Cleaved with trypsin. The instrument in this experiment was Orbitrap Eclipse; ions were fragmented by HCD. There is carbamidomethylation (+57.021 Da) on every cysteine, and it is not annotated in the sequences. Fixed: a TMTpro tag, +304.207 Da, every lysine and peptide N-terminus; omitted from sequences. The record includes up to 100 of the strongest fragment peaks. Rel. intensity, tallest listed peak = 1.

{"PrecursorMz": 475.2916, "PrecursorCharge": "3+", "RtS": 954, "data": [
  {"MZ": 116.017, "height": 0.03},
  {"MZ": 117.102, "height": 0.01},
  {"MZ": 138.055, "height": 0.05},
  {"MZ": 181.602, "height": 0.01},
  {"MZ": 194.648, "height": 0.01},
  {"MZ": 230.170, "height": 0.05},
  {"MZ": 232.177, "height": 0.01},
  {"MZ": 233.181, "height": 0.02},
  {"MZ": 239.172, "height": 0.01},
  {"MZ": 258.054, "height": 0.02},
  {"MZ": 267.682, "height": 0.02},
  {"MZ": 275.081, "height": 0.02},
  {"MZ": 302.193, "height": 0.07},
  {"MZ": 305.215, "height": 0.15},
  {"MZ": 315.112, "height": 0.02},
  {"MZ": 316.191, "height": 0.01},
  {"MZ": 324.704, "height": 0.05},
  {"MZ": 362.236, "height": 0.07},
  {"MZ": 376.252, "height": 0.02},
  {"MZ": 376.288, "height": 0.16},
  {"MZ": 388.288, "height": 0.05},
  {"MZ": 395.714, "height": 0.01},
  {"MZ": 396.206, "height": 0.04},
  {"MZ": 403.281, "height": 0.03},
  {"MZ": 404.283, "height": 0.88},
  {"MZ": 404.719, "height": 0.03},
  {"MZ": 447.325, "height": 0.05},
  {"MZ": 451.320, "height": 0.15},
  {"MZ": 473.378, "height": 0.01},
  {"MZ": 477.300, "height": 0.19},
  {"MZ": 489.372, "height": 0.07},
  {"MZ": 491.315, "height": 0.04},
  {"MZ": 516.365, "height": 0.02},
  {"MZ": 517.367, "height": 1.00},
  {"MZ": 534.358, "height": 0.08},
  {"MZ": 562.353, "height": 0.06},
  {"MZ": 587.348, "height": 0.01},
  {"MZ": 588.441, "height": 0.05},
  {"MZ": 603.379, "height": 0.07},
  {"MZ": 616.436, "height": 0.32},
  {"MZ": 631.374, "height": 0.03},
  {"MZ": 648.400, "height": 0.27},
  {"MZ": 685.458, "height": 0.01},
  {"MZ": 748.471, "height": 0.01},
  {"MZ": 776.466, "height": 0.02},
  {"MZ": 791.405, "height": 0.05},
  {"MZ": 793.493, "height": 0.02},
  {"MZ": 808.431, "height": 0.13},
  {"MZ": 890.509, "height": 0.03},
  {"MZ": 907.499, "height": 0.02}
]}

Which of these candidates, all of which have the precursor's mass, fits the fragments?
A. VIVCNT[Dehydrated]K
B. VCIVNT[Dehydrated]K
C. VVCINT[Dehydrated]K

The answer is A, VIVCNT[Dehydrated]K.

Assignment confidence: 90%
What each peak is: y1 at 451.32, y2 at 534.36, y2++ at 267.68, y3 at 648.40, y3++ at 324.70, y4 at 808.43, y4++ at 404.72, y5 at 907.50, b1 at 404.28, b2 at 517.37, b3 at 616.44, b4 at 776.47, b5 at 890.51, y3-NH3 at 631.37, y3-NH3++ at 316.19, y4-NH3 at 791.41, y4-H2O++ at 395.71, y4-NH3++ at 396.21, a1 at 376.29, a2 at 489.37, a3 at 588.44, a4 at 748.47, int. CN at 275.08, tag ion at 305.22